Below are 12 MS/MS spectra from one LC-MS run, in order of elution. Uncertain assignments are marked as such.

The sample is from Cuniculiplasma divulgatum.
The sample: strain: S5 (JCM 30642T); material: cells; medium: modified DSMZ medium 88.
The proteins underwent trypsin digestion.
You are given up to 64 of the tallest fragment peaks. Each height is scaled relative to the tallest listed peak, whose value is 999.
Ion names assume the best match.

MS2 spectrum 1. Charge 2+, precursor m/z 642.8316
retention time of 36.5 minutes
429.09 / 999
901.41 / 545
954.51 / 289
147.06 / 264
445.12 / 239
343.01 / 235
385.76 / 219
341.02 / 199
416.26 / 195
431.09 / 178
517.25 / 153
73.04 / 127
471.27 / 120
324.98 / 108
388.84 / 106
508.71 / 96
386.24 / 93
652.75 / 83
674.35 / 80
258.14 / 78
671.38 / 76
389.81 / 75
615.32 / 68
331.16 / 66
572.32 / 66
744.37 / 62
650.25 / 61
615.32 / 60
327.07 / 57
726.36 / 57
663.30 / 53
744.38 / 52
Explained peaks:
954.51 y9
471.27 y4
615.32 y6
331.16 b3
744.37 y7
726.36 y7-18
What it could be:
  KSDPLEGSPQAR	90%
Precursor mass error: +1.3 ppm | Taxon: Cuniculiplasma divulgatum | Measured neutral mass: 1283.649 Da | Order not shown by the fragments: K1-D3, P4-L5, G7-S8, P9-R12

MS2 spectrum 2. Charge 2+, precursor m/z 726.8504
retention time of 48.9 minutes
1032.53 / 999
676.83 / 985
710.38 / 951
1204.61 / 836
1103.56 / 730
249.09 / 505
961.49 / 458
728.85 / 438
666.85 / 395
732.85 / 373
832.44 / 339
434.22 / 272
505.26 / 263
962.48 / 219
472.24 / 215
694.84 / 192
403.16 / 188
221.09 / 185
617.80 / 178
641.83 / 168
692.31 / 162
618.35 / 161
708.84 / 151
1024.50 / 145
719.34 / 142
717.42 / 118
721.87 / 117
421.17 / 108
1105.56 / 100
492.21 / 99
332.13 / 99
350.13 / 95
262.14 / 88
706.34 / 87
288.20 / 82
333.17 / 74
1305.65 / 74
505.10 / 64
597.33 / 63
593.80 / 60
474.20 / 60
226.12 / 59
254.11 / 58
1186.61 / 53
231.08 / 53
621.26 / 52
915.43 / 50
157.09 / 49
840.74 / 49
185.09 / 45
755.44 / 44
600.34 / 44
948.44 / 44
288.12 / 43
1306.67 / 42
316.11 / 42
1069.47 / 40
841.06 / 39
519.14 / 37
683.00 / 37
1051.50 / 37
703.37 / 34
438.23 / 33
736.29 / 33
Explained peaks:
1032.53 y10
1204.61 y12
1103.56 y11
249.09 b2
961.49 y9
832.44 y8
434.22 y4
505.26 y5
472.24 y9-18^2
403.16 b4-18
618.35 y6
717.42 y7
421.17 b4
492.21 b5
332.13 b3-18
350.13 b3
262.14 y2
333.17 y3
1305.65 y13
593.80 y12-18^2
474.20 b5-18
1186.61 y12-18
231.08 b2-18
621.26 b6
600.34 y6-18
948.44 b9
736.29 b7
What it could be:
  M(ox)TTAAEDVLATADK	99%
Precursor mass error: +3.4 ppm | Taxon: Cuniculiplasma divulgatum | Measured neutral mass: 1451.686 Da | Order not shown by the fragments: D13-K14

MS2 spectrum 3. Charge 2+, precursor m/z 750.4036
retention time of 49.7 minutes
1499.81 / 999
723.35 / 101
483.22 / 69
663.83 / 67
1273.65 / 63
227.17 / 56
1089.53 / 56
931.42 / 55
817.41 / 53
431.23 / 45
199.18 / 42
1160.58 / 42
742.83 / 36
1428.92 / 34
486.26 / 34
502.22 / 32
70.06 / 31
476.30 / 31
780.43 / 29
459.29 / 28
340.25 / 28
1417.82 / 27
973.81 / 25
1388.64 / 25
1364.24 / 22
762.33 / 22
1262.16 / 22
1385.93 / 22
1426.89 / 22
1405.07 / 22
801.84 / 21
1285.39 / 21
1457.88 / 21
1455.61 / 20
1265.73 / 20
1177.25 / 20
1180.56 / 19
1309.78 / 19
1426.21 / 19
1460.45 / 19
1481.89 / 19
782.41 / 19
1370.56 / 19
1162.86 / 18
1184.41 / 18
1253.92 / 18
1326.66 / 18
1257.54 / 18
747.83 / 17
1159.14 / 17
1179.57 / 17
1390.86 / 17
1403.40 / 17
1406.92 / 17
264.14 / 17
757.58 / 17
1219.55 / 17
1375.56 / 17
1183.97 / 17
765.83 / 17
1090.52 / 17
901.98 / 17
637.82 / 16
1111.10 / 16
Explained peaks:
1499.81 parent
1273.65 y12
227.17 b2
1089.53 y10
817.41 y7
1160.58 y11
340.25 b3
What it could be:
  IILATGNPEESSIR	90%
Precursor mass error: -4.3 ppm | Taxon: Cuniculiplasma divulgatum | Measured neutral mass: 1498.793 Da | Order not shown by the fragments: T5-N7, P8-R14

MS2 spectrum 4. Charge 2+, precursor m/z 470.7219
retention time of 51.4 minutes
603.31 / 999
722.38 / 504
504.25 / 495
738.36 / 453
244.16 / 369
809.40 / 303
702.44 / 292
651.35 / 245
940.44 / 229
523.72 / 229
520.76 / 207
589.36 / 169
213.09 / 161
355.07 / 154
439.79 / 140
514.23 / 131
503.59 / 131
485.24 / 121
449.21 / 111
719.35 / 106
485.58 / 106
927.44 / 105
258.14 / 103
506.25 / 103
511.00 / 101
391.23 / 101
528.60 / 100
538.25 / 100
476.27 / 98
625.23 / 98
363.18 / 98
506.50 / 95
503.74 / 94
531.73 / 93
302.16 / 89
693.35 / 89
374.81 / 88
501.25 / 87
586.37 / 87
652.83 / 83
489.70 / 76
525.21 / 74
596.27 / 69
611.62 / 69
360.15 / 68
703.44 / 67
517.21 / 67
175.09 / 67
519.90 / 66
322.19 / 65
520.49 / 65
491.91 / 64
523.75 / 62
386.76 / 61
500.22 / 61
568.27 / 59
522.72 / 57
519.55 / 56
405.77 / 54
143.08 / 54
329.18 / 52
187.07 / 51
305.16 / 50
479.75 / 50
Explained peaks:
738.36 y6
809.40 y7
940.44 parent
322.19 y2
305.16 y2-17
What it could be:
  MAGMEVFR	90%
Precursor mass error: -1.5 ppm | Measured neutral mass: 939.429 Da | Order not shown by the fragments: G3-V6, F7-R8

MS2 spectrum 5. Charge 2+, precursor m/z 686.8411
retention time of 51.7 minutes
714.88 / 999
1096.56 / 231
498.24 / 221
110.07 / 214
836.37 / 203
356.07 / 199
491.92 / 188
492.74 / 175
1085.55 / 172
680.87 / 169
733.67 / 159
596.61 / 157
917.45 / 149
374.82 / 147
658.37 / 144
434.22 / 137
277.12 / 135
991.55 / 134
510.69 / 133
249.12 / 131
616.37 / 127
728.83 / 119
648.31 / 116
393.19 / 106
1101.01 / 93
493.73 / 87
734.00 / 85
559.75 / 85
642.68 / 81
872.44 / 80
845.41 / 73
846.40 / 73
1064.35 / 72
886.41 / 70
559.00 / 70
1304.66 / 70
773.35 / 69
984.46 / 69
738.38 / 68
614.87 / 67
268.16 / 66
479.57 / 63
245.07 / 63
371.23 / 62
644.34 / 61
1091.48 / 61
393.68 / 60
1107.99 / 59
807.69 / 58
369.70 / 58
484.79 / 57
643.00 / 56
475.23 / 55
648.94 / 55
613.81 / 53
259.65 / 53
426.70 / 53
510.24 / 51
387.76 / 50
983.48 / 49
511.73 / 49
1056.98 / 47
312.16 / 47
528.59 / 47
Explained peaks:
1096.56 y10
434.22 y4
277.12 b2
249.12 a2
648.31 y6
393.19 y7^2
886.41 y8
983.48 y9
What it could be:
  FEIPTHDVMGAR	90%
Precursor mass error: +5.2 ppm | Measured neutral mass: 1371.668 Da | Order not shown by the fragments: F1-E2, D7-V8, M9-R12

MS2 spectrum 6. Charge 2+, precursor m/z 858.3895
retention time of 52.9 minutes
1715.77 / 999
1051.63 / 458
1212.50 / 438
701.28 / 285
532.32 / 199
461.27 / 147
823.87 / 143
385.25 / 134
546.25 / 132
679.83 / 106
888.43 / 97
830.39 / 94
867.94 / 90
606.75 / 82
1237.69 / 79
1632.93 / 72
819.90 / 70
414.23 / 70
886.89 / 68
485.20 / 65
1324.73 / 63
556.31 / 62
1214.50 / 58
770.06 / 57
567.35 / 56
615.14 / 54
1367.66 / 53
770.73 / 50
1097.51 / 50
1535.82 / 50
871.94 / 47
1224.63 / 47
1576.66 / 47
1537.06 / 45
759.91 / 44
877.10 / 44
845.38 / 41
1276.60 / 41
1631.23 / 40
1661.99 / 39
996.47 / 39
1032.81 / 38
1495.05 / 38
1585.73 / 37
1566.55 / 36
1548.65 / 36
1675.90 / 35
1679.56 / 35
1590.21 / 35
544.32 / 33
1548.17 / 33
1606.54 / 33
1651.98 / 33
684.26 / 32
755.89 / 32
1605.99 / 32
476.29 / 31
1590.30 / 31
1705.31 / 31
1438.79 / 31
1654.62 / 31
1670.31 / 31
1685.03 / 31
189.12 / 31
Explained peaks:
1715.77 parent
1212.50 y11
606.75 y11^2
What it could be:
  AGIYVPGSC(cam)SASFEDR	60%
  none of these	40%
Measured neutral mass: 1714.764 Da

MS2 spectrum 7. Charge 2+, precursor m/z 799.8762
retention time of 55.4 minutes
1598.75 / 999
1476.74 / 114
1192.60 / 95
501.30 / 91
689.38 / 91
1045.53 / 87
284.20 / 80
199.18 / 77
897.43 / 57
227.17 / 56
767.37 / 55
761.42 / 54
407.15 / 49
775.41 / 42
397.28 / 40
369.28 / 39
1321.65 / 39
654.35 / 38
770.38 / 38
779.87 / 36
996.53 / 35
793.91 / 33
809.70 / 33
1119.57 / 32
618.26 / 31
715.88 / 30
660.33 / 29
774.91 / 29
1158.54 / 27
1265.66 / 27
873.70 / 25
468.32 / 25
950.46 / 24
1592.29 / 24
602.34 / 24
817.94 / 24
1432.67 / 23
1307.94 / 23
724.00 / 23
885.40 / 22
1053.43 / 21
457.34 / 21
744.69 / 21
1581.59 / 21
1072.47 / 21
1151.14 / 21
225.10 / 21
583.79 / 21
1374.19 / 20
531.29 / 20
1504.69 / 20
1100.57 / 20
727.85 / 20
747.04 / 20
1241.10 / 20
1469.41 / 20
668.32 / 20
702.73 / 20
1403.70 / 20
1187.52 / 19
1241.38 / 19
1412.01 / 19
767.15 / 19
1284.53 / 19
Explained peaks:
1598.75 parent
1192.60 y10
1045.53 y9
407.15 b3
1321.65 y11
660.33 y5
531.29 y4
What it could be:
  NYEFNTVAENIER	90%
Precursor mass error: +0.4 ppm | Measured neutral mass: 1597.738 Da | Order not shown by the fragments: N1-Y2, N5-A8, N10-R13

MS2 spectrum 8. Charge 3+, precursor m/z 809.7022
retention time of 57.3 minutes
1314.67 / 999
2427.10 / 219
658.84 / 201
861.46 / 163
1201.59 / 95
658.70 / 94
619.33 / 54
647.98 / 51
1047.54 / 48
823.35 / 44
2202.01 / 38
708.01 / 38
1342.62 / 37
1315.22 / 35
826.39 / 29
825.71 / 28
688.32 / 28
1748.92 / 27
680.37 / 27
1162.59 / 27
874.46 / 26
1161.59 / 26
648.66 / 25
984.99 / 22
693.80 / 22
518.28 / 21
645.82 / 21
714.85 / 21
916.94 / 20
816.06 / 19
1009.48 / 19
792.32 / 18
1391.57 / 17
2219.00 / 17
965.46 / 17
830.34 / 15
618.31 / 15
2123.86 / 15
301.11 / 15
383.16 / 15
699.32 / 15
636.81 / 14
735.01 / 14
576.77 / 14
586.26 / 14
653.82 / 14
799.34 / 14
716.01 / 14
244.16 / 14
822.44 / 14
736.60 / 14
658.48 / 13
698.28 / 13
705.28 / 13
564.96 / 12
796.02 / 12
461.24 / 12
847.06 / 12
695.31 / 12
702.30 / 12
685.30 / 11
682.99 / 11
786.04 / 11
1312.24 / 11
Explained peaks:
2427.10 parent
618.31 y11^2
461.24 y4
What it could be:
  VMEAC(cam)ESALNSPFNSSEISQAR	60%
  none of these	40%
Measured neutral mass: 2426.085 Da

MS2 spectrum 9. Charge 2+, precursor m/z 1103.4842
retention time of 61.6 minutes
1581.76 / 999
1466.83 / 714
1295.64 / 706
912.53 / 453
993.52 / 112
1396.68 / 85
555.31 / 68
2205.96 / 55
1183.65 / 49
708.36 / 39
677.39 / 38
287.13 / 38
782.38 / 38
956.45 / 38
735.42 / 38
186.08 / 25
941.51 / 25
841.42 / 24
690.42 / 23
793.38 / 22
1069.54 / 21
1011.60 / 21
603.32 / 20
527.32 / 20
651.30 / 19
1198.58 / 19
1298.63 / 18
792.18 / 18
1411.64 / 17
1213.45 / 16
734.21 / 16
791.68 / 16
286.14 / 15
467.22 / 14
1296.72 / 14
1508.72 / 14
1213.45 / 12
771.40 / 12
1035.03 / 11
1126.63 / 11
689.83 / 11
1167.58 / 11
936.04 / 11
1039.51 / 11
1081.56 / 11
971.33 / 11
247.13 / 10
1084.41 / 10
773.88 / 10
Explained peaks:
993.52 y9
2205.96 parent
1213.45 b10
971.33 b8
1084.41 b9
What it could be:
  EC(cam)SFC(cam)GTEIEPGTGMVYIR	60%
  none of these	40%
Measured neutral mass: 2204.954 Da

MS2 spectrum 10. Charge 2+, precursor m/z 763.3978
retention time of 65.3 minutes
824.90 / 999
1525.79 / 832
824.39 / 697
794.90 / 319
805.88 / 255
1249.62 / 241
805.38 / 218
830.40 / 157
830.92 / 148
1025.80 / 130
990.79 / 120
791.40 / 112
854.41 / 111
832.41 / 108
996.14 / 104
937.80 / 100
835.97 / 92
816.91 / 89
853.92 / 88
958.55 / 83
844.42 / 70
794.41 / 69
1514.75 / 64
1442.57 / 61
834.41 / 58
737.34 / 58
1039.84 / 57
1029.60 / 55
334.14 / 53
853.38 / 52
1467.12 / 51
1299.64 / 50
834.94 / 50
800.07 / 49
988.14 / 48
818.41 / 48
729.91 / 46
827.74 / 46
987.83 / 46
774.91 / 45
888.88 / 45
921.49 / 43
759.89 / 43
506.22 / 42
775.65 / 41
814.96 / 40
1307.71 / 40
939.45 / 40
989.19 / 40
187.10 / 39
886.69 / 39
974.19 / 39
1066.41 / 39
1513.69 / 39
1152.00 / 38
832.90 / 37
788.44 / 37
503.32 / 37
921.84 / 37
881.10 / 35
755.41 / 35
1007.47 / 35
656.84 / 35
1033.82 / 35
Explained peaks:
1525.79 parent
958.55 y9
1029.60 y10
334.14 b3
1307.71 y12
503.32 y5
What it could be:
  AFDYALNDIGISVK	90%
Precursor mass error: -0.9 ppm | Measured neutral mass: 1524.781 Da | Order not shown by the fragments: A1-F2, L6-I9, G10-K14

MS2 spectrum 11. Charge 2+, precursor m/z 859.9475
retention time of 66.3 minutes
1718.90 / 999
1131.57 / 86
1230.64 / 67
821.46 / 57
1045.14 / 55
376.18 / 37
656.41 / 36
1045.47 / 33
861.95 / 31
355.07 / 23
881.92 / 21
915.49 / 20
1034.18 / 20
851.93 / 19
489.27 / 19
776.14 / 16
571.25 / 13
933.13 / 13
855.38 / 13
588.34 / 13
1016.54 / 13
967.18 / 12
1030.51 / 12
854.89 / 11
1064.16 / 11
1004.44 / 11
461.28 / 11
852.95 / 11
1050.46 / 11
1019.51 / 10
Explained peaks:
1718.90 parent
1131.57 y11
1230.64 y12
376.18 b3
656.41 y6
1045.47 b10-18
915.49 y9
489.27 b4
588.34 b5
1016.54 y10
461.28 a4
What it could be:
  LDFIVDTSGDPATVLR	90%
Precursor mass error: -4.8 ppm | Taxon: Cuniculiplasma divulgatum | Measured neutral mass: 1717.880 Da | Order not shown by the fragments: L1-F3, S8-D10, P11-R16

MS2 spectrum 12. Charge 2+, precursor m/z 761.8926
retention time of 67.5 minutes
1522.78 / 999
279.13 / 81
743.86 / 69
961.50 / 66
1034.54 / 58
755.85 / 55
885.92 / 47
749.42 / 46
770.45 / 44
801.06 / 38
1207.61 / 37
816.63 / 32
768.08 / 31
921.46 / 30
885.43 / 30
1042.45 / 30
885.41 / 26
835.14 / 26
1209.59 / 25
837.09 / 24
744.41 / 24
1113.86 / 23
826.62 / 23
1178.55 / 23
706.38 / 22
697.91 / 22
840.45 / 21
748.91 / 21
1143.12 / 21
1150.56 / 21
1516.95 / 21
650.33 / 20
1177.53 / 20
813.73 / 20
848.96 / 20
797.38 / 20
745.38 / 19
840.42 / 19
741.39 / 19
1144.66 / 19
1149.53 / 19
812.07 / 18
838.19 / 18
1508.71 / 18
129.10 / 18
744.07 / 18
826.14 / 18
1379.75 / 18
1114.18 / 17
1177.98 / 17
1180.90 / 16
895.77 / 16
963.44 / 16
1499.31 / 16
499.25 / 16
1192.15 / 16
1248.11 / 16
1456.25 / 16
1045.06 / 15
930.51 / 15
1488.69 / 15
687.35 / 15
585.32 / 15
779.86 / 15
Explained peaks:
1522.78 parent
741.39 y6
1149.53 b10
What it could be:
  IPDDDLIYFGLNK	60%
  none of these	40%
Measured neutral mass: 1521.771 Da